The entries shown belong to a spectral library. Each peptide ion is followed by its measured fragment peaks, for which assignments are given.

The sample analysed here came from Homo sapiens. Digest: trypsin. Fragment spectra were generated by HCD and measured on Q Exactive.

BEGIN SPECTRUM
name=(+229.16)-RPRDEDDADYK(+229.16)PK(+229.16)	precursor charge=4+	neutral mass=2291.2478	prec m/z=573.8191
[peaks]
1) 473.3282  999 y2
2) 569.5627  848 p-17^4
3) 497.3283  842 y4^2
4) 230.1700  569 cleaved tag
5) 569.8134  502 p-17^4 M+1
6) 499.7644  483 b6^2
7) 650.3091  409 b9^2
8) 712.7126  363
9) 557.2769  332 b7^2
10) 590.3600  322 y6^2
11) 563.3140  262
12) 377.7296  255 b4^2
13) 548.7655  234 b7-17^2
14) 563.5625  222
15) 376.2751  217 y1
16) 707.0385  211
17) 552.8120  193
18) 641.7952  189 b9-17^2
19) 299.2053  182
20) 369.2162  180 b4-17^2
21) 712.3790  159
22) 647.8740  157 y7^2
23) 569.3156  148 p-18^4
24) 319.2101  145
25) 248.1806  142
26) 491.2517  140 b6-17^2
27) 155.1259  138
28) 328.7288  136
29) 344.2495  135
30) 983.9968  120
31) 706.7070  108
32) 636.3353  104 y12^3
33) 565.8046  102
34) 521.3287  102 int YK(+229.16)
35) 559.0594  101
36) 291.2077  100
37) 565.3062  96
38) 839.5281  95
39) 699.3743  93
40) 693.3710  90
41) 601.9741  90
42) 837.5214  89
43) 770.4084  88 y9^2 M+1
44) 173.1496  88
45) 496.8265  85
46) 769.9073  63 y9^2
47) 641.3039  53 b9-18^2
48) 433.7353  53 b5-17^2
49) 175.1190  52
50) 531.0342  52
51) 646.0020  52
52) 415.7967  52 y3^2
53) 705.3868  48 y8^2
54) 395.2005  48
55) 442.2494  47 b5^2
56) 607.3193  47 b11^3
57) 558.8129  46
58) 688.3613  44
59) 463.7727  42
60) 565.5566  42
61) 157.1325  42
62) 136.0755  40 imm. Y
63) 472.3254  39
64) 810.4001  38
END SPECTRUM
Chance of being right: 99%

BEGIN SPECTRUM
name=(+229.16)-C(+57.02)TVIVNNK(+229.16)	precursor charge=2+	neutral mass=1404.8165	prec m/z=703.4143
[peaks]
1) 230.1702  999 cleaved tag
2) 590.3169  542 b3
3) 491.2487  388 b2
4) 1251.7048  364
5) 604.3614  342 y3
6) 390.2011  255 b1
7) 376.2759  243 y1
8) 362.2061  226 a1
9) 802.4692  220 b5
10) 1248.6929  206
11) 490.3192  171 y2
12) 1250.7023  167
13) 816.5125  161 y5
14) 562.3221  136 a3
15) 1016.6303  120 y7
16) 1176.6571  101
17) 463.2542  98 a2
18) 916.5139  88 b6
19) 1247.6990  87
20) 915.5858  86 y6
21) 681.4025  85
22) 1234.6757  85
23) 546.2915  84
24) 694.9040  82 p-17^2
25) 572.3066  79 b3-18
26) 587.3351  73 y3-17
27) 675.4064  69
28) 1031.5414  68
29) 1231.6685  68
30) 694.4069  67 p-18^2
31) 1048.5654  64
32) 186.1528  64
33) 173.1495  62
34) 1233.6794  56
35) 188.1599  51
36) 248.1808  51
37) 460.2609  50
38) 1030.5505  48 b7
39) 447.2228  47
40) 473.2379  46 b2-18
41) 313.2439  45
42) 229.1668  45
43) 686.4000  44 y4-17
44) 473.2924  40 y2-17
45) 176.1595  26
46) 175.1188  22
47) 400.2404  22
48) 175.1564  22
49) 230.1582  21
50) 518.2955  21
51) 644.3808  21
52) 799.4848  19 y5-17
53) 680.9018  18
54) 714.3950  18
55) 331.2172  17
56) 615.3238  17
57) 573.3479  17
58) 590.2695  17
59) 330.2694  16
60) 680.3978  15
61) 359.2135  15
62) 774.4734  15 a5
63) 763.4130  15
64) 589.3163  14
END SPECTRUM
Chance of being right: 99%

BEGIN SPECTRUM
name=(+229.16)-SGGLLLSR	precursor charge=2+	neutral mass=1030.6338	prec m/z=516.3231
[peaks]
1) 230.1704  999 cleaved tag
2) 248.1809  777
3) 544.3301  594 b4
4) 657.4145  527 b5
5) 175.1192  431 y1
6) 875.5233  415
7) 874.5248  373
8) 376.2758  308
9) 873.5272  283
10) 431.2453  270 b3
11) 158.0926  188 y1-17
12) 502.8002  129
13) 507.3206  124 p-18^2
14) 188.1598  120
15) 655.3298  120
16) 245.1246  119 y2-17
17) 365.2391  118
18) 802.4833  116
19) 433.2972  111
20) 393.2329  105
21) 715.4453  104 y7
22) 629.4210  91 a5
23) 876.4854  84
24) 638.3727  81
25) 566.3339  80
26) 770.5018  77 b6
27) 856.4987  74
28) 176.1601  74
29) 695.3986  71
30) 358.2090  70 y3-17
31) 872.4778  66
32) 120.0810  64
33) 481.2809  63
34) 491.3041  59
35) 650.3728  58
36) 643.3942  58
37) 262.1511  56 y2
38) 673.3444  55
39) 801.4387  54
40) 384.7600  53
41) 228.1346  53 int GGL
42) 315.1679  52
43) 186.1533  51
44) 343.2548  51
45) 136.0759  50
46) 1004.5932  49
47) 375.2355  49 y3
48) 416.2630  32
49) 730.4234  31
50) 341.2202  31 int GGLL
51) 173.1500  31
52) 215.1145  29
53) 157.1085  29 y1-18
54) 289.2078  29 a1
55) 569.3513  29
56) 199.1810  28
57) 552.3354  28
58) 317.2029  27 b1
59) 175.1566  27
60) 696.9063  26
61) 742.5093  26
62) 287.1712  26
63) 662.3759  26
64) 229.1668  23
END SPECTRUM
Chance of being right: 98%

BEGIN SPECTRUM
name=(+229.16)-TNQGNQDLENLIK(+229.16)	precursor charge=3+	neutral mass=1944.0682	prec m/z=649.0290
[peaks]
1) 376.2758  999 y1
2) 489.3597  832 y2
3) 230.1702  754 cleaved tag
4) 987.4684  466 b7
5) 248.1807  445
6) 136.0758  432
7) 573.3203  310 b3
8) 744.3835  291 b5
9) 630.3408  270 b4
10) 445.2608  227 b2
11) 458.2721  215
12) 716.4882  189 y4
13) 120.0810  184
14) 175.1190  174
15) 602.4434  166 y3
16) 673.3890  165
17) 244.0928  147 int QD
18) 970.4424  140 b7-17
19) 662.3617  140
20) 745.3982  122
21) 485.7273  119
22) 235.1186  119
23) 644.8790  104
24) 331.2184  103 b1
25) 477.2125  99
26) 226.0823  99
27) 284.6501  96
28) 872.4380  88 b6
29) 436.7256  88
30) 845.5278  87 y5
31) 183.1491  87
32) 201.1236  87
33) 200.1397  84
34) 706.4363  83
35) 715.9335  75
36) 188.1595  74
37) 173.1498  74
38) 643.6638  68
39) 828.5074  67 y5-17
40) 1100.5551  66 b8
41) 462.2874  65
42) 221.0922  65
43) 468.6991  64
44) 357.1768  61 int QDL
45) 441.2456  60
46) 729.9312  59
47) 813.9391  58
48) 580.3568  57
49) 166.0609  57
50) 699.4618  56 y4-17
51) 243.1339  55 int LE
52) 545.3260  55 a3
53) 694.3757  54
54) 171.0763  54
55) 613.3156  53 b4-17
56) 294.1451  53
57) 494.2376  53
58) 272.1922  53
59) 505.3188  51
60) 487.3266  51
61) 186.1529  51
62) 844.4465  50 a6
63) 158.0923  50
64) 419.2396  50
END SPECTRUM
Chance of being right: 99%

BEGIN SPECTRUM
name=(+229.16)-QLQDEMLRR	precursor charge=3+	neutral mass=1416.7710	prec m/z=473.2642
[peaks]
1) 358.2286  999 b1
2) 175.1190  762 y1
3) 352.6969  535 y5^2
4) 230.1702  488 cleaved tag
5) 714.3977  479 b4
6) 471.3126  407 b2
7) 427.2775  358 y3-17
8) 288.1756  336 y4^2
9) 631.3387  211
10) 330.2337  196 a1
11) 488.3397  176
12) 558.3150  171 y4-17
13) 802.3910  165 y6-17
14) 599.3717  160 b3
15) 314.1937  152 y2-17
16) 630.8304  144
17) 843.4424  125 b5
18) 248.1804  116
19) 530.7826  115 y8^2
20) 687.3605  114 y5-17
21) 343.6920  112 y5-18^2
22) 376.2758  106
23) 171.0764  105
24) 158.0926  105 y1-17
25) 800.4691  101
26) 697.3726  98 b4-17
27) 443.3185  95 a2
28) 548.2860  92
29) 297.1670  87
30) 669.3499  84
31) 630.3306  84
32) 419.2436  81
33) 167.0815  80
34) 233.0953  73
35) 644.3538  69
36) 253.1656  68
37) 530.2747  67 int EMLR
38) 930.4466  62 y7-17
39) 1043.5344  62 y8-17
40) 200.1032  62
41) 470.7693  61
42) 245.0767  61 int DE
43) 288.2031  54
44) 671.4304  37
45) 704.3859  36 y5
46) 242.1494  36 int LQ
47) 461.7633  35
48) 254.1613  35
49) 586.2970  34
50) 454.2864  34 b2-17
51) 188.1597  33
52) 448.7542  32
53) 974.4818  32 b6
54) 663.3118  32
55) 173.0830  31
56) 244.0931  31 int QD
57) 217.1370  30
58) 759.3791  30
59) 157.1086  30 y1-18
60) 575.3440  29 y4
61) 815.4421  29 a5
62) 826.4171  29 b5-17
63) 222.6556  28 y3^2
64) 227.0659  28 int DE-18
END SPECTRUM
Chance of being right: 99%

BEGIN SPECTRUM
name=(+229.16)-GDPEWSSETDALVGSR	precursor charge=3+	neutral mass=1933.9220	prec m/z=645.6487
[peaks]
1) 628.3145  999 b4
2) 230.1703  873 cleaved tag
3) 619.3660  702
4) 402.2189  667 b2
5) 376.2759  649
6) 159.0918  612 imm. W
7) 490.3232  542
8) 477.3241  533
9) 718.4666  493
10) 605.3824  430
11) 747.4244  430
12) 248.1808  405
13) 602.3633  395 y6
14) 377.2389  293
15) 818.4364  273 y8
16) 875.4836  272
17) 600.3187  252 a4
18) 418.2407  216 y4
19) 175.1191  210 y1
20) 319.1723  203 y3
21) 397.1417  186
22) 717.3907  164 y7
23) 240.0981  159
24) 365.2386  159
25) 989.5322  155
26) 531.3274  149 y5
27) 499.2725  148 b3
28) 559.2963  146
29) 588.3559  145
30) 273.2125  130
31) 786.4009  127 a5
32) 814.3940  126 b5
33) 817.5317  125
34) 243.1087  120
35) 947.4772  119 y9
36) 1034.5109  117 y10
37) 226.0825  117
38) 462.3284  112
39) 1117.5879  111
40) 217.0819  108
41) 337.1145  105
42) 636.3926  100
43) 1121.5468  100 y11
44) 654.3651  92
45) 158.0926  91 y1-17
46) 448.1468  89
47) 433.2975  86
48) 333.1796  86
49) 349.2428  85
50) 136.0759  85
51) 729.4125  84
52) 730.4252  82
53) 591.3720  82
54) 754.3568  80
55) 120.0810  80
56) 187.0867  78
57) 650.3279  75
58) 294.1895  74
59) 847.4889  72
60) 140.0707  71
61) 288.1189  71 int TDA
62) 132.0809  70
63) 634.3718  68
64) 587.3719  67
END SPECTRUM
Chance of being right: 99%